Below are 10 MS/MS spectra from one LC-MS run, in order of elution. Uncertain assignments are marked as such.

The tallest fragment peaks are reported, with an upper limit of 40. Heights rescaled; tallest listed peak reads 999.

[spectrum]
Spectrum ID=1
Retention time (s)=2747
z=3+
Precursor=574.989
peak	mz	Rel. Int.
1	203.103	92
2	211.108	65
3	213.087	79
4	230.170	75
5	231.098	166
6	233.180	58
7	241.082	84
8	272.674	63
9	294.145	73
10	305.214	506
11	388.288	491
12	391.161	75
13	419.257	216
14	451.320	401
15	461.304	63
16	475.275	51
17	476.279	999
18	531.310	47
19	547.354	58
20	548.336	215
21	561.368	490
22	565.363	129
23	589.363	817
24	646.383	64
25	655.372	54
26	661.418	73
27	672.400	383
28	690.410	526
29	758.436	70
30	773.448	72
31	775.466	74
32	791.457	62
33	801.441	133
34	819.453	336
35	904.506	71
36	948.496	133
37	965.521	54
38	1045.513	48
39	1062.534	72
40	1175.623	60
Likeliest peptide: [TMTpro]-NGITEENLN[Ammonia-loss]K[TMTpro], tentative; else [TMTpro]-NGITEEN[Ammonia-loss]LNK[TMTpro], speculative
These differ only in where the modification sits.
Peak assignments (best match):
mz,ion
451.320,y_1
548.336,y_2
661.418,y_3
775.466,y_4
904.506,y_5
419.257,b_1
476.279,b_2
589.363,b_3
690.410,b_4
819.453,b_5
948.496,b_6
1062.534,b_7
1175.623,b_8
531.310,y_2-NH3
758.436,y_4-NH3
672.400,b_4-H2O
801.441,b_5-H2O
1045.513,b_7-NH3
561.368,a_3
791.457,a_5
203.103,int. TE-CO
211.108,int. LN[Ammonia-loss]
213.087,int. TE-H2O
231.098,int. TE
305.214,whole tag

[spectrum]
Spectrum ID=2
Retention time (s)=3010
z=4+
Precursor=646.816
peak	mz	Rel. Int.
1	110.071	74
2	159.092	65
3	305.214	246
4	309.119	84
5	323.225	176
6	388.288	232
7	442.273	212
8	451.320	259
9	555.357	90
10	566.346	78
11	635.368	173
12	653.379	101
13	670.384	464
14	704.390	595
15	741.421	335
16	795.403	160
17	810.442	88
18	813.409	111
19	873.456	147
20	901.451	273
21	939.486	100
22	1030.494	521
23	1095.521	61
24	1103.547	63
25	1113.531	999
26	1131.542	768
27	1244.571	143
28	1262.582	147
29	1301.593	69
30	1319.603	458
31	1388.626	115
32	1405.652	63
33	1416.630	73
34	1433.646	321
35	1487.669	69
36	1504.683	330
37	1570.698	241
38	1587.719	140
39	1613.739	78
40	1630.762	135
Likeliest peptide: unidentified

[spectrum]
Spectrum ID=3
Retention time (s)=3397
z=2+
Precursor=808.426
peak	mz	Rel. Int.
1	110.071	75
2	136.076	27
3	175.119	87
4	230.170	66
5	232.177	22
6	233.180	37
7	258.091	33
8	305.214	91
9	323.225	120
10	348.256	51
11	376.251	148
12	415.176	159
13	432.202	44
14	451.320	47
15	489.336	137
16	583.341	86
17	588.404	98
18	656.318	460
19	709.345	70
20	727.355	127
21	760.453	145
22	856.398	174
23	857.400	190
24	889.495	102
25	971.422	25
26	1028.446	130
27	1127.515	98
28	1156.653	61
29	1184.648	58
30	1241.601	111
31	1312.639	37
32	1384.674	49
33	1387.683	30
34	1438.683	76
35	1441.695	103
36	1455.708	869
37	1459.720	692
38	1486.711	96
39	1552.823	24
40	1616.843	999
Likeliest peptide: [TMTpro]-ALVGDEAE[Dehydrated]LPC[Carbamidomethyl]R, good
Mods: a TMTpro tag on the N-terminus, dehydration on E8 and carbamidomethylation on C11
Formula: C63[13C]7H115N17[15N]2O22S
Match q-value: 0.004
Source protein: Myelin-oligodendrocyte glycoprotein (Mog, Q63345)
Peak assignments:
mz,ion
175.119,y_1
432.202,y_3
656.318,y_5
727.355,y_6
856.398,y_7
971.422,y_8
1028.446,y_9
1127.515,y_10
376.251,b_1
489.336,b_2
588.404,b_3
760.453,b_5
889.495,b_6
1184.648,b_9
415.176,y_3-NH3
709.345,y_6-H2O
348.256,a_1
1156.653,a_9
305.214,whole tag
857.400,y_7 13C

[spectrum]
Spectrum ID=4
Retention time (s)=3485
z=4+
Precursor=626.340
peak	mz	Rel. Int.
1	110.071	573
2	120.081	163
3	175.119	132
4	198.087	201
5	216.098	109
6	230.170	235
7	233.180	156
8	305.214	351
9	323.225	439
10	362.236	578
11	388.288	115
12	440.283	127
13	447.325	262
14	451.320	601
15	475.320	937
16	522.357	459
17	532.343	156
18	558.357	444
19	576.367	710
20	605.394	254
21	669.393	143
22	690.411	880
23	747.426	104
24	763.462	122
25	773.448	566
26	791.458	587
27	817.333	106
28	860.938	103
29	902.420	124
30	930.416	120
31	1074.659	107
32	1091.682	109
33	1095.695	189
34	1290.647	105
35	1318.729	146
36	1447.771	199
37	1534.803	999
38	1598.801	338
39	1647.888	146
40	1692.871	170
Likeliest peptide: [TMTpro]-GITNTLSEEDREALM[Oxidation]AK[TMTpro], firm
Mods: a TMTpro tag on the N-terminus, oxidation on M15 and a TMTpro tag on K17
Formula: C93[13C]14H182N24[15N]4O37S
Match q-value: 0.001
Cleavage: one end was not made by the enzyme
Peak assignments:
mz,ion
451.320,y_1
522.357,y_2
669.393,y_3
1598.801,y_11
362.236,b_1
475.320,b_2
576.367,b_3
690.411,b_4
791.458,b_5
860.938,b_13++
605.394,y_3-CH4SO
1074.659,y_7-CH4SO
1318.729,y_9-CH4SO
1447.771,y_10-CH4SO
1534.803,y_11-CH4SO
1647.888,y_12-CH4SO
558.357,b_3-H2O
773.448,b_5-H2O
447.325,a_2
763.462,a_5
198.087,int. TN-H2O
216.098,int. TN
305.214,whole tag

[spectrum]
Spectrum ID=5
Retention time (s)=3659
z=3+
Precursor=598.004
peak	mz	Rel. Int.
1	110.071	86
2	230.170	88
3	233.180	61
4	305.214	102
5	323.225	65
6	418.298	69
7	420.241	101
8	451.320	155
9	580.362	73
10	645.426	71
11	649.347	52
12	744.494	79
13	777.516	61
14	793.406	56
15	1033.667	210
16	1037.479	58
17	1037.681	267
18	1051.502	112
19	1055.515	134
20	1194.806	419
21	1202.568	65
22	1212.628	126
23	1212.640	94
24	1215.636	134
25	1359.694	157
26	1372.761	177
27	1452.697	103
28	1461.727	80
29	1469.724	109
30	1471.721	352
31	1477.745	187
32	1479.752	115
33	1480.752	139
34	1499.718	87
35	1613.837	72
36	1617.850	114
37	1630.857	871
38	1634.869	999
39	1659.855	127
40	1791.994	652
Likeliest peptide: [TMTpro]-DTQLITVDEK[TMTpro] and a sodium ion in place of a proton (+21.982 Da), position not fixed by the fragments, speculative
Peak assignments:
mz,ion
451.320,y_1
580.362,y_2
1372.761,y_9
420.241,b_1
649.347,b_3
1212.640,b_8
1791.994,p
305.214,whole tag

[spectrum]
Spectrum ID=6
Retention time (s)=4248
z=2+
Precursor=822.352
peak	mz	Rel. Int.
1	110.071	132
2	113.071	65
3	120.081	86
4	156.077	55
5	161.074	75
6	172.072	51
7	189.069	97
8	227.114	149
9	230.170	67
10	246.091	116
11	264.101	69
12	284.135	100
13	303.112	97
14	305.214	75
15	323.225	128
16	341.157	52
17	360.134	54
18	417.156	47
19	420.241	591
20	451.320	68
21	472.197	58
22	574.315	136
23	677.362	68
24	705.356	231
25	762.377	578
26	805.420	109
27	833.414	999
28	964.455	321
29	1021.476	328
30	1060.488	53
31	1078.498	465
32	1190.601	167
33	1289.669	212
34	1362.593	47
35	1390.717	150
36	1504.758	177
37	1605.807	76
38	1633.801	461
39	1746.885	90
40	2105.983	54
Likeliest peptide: [TMTpro]-DPGMGAMGGMGGGMGG, firm
Mods: a TMTpro tag on the N-terminus
Formula: C58[13C]7H107N17[15N]2O22S4
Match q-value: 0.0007
Source protein: 60 kDa heat shock protein, mitochondrial (Hspd1, P63039)
Cleavage: one end was not made by the enzyme
Peak assignments:
mz,ion
264.101,y_3
420.241,b_1
574.315,b_3
705.356,b_4
762.377,b_5
833.414,b_6
964.455,b_7
1021.476,b_8
1078.498,b_9
246.091,y_3-H2O
303.112,y_4-H2O
1060.488,b_9-H2O
1362.593,b_13-H2O
677.362,a_4
805.420,a_6
161.074,int. GM-CO
172.072,int. GGG
189.069,int. GM
305.214,whole tag

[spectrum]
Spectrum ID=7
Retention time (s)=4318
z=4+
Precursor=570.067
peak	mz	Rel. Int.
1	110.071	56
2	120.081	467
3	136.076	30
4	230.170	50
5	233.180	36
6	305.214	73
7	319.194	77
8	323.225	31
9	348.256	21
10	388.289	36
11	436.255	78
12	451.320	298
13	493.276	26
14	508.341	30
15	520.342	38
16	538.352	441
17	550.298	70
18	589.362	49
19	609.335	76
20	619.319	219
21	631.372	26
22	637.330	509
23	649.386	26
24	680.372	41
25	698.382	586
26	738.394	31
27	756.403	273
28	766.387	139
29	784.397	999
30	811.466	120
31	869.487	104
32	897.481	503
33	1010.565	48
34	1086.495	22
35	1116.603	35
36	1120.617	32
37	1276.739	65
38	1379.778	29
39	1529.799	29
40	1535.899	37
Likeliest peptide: [TMTpro]-GLSSVPEVAEVETTTK[TMTpro] with a sodium ion in place of a proton (+21.982 Da); the site is not settled, tentative
Peak assignments:
mz,ion
451.320,y_1
1529.799,y_11
649.386,b_4
756.403,y_11-H2O++
631.372,b_4-H2O
305.214,whole tag

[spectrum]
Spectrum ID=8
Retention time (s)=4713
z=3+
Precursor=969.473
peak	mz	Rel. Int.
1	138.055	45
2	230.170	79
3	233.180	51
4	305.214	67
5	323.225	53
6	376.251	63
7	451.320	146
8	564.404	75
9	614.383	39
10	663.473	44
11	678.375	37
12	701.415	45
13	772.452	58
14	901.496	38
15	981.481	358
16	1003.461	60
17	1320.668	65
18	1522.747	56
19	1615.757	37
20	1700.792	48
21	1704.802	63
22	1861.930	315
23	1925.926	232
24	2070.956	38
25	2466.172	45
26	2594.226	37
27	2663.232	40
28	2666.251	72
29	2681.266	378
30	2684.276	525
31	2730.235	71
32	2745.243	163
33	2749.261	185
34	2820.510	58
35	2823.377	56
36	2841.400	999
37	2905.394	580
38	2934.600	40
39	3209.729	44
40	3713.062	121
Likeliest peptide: not identified

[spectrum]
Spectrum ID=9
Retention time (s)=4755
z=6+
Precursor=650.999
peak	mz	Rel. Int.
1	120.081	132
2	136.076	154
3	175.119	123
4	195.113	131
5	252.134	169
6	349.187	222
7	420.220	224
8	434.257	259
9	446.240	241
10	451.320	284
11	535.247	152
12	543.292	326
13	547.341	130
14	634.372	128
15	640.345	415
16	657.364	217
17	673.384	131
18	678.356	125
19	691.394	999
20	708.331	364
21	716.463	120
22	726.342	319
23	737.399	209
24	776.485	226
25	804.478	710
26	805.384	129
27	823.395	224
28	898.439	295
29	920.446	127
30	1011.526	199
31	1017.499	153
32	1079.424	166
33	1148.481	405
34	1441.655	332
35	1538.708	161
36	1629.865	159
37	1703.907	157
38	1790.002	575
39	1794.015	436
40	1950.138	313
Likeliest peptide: [TMTpro]-ELSGLPSGPSVGSGPPPPPPGPPPPPVPT[Dehydrated]SSGSDDSASR, speculative; else [TMTpro]-ELSGLPSGPSVGSGPPPPPPGPPPPPVPTSS[Dehydrated]GSDDSASR, speculative; else [TMTpro]-ELSGLPSGPSVGSGPPPPPPGPPPPPVPTS[Dehydrated]SGSDDSASR, speculative; else [TMTpro]-ELSGLPSGPSVGSGPPPPPPGPPPPPVPTSSGS[Dehydrated]DDSASR, speculative
These differ only in where the modification sits.
Peak assignments (best match):
mz,ion
175.119,y_1
420.220,y_4
535.247,y_5
1148.481,y_12
1441.655,y_15
1538.708,y_16
434.257,b_1
547.341,b_2
634.372,b_3
691.394,b_4
804.478,b_5
673.384,b_4-H2O
776.485,a_5
252.134,int. GPP
349.187,int. GPPP
446.240,int. PPPPG
543.292,int. PPPPPG

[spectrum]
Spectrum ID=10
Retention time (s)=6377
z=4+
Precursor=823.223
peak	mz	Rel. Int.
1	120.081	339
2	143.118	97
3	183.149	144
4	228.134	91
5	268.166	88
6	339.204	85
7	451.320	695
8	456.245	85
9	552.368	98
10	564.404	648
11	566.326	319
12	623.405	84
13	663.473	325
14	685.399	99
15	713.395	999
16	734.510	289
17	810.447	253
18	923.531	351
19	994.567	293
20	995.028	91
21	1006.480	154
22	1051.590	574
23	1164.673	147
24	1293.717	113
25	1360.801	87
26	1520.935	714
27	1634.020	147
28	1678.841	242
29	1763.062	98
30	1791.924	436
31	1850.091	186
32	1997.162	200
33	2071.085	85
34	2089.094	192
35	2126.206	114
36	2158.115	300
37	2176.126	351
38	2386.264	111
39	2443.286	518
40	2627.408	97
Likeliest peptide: [TMTpro]-NFFPIAGLEFSELPVTSPLGIAVIK[TMTpro] and a sodium ion in place of a proton (+21.982 Da), position not fixed by the fragments, good
Source protein: Dmx-like 2 (Dmxl2, F1M3W5)
Peak assignments:
mz,ion
451.320,y_1
564.404,y_2
663.473,y_3
734.510,y_4
1763.062,y_14
1850.091,y_15
1997.162,y_16
2126.206,y_17
566.326,b_2
713.395,b_3
810.447,b_4
923.531,b_5
994.567,b_6
1051.590,b_7
1164.673,b_8
1293.717,b_9
1678.841,b_12
1791.924,b_13
2089.094,b_16
2176.126,b_17
2386.264,b_19
2443.286,b_20
2627.408,b_22
2071.085,b_16-H2O
2158.115,b_17-H2O
685.399,a_3
268.166,int. PLG
339.204,int. PIAG
120.081,immonium F

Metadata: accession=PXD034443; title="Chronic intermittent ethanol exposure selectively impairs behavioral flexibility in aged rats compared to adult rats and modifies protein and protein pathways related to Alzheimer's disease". The sample comes from Rattus norvegicus. The sample: material: hippocampus; time: aged (70 weeks old at start); tmt mix: ethanol gavage and water gavage rats; fraction: 20. The sample was digested using trypsin. Measurements were performed with Q Exactive HF as the instrument.